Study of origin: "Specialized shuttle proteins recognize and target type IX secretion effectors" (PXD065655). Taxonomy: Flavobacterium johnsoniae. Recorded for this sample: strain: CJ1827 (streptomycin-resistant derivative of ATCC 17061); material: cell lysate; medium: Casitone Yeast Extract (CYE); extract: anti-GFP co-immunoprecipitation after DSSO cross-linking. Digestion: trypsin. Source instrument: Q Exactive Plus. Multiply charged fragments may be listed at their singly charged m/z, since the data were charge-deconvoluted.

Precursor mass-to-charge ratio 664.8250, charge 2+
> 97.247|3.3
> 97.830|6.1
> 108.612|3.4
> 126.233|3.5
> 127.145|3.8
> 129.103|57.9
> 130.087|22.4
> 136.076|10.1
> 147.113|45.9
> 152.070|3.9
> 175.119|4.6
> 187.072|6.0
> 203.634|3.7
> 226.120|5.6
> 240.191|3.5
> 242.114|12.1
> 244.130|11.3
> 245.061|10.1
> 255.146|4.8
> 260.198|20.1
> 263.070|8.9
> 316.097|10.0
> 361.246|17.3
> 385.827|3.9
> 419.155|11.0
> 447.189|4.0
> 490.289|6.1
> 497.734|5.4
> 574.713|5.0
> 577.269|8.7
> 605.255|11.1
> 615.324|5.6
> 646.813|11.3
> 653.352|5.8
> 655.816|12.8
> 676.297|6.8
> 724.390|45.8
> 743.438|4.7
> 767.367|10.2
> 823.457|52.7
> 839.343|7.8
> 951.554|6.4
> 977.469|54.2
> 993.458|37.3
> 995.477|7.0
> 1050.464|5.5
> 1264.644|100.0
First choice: (fo)-SM(ox)DKVAYETLK (confidence 85%)
Formula: C57H93N13O21S | Monoisotopic mass: 1327.6330 Da | Mass error: +1.9 ppm | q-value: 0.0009 | Residues the ladder does not order: S1-M2
Fragment annotation:
* 147.113 = y1
* 260.198 = y2
* 361.246 = y3
* 490.289 = y4
* 653.352 = y5
* 724.390 = y6
* 823.457 = y7
* 951.554 = y8
* 263.070 = b2
* 605.255 = b5
* 676.297 = b6
* 129.103 = y1-H2O
* 130.087 = y1-NH3
* 245.061 = b2-H2O
* 577.269 = a5
* 655.816 = precursor-H2O^2
* 136.076 = imm Y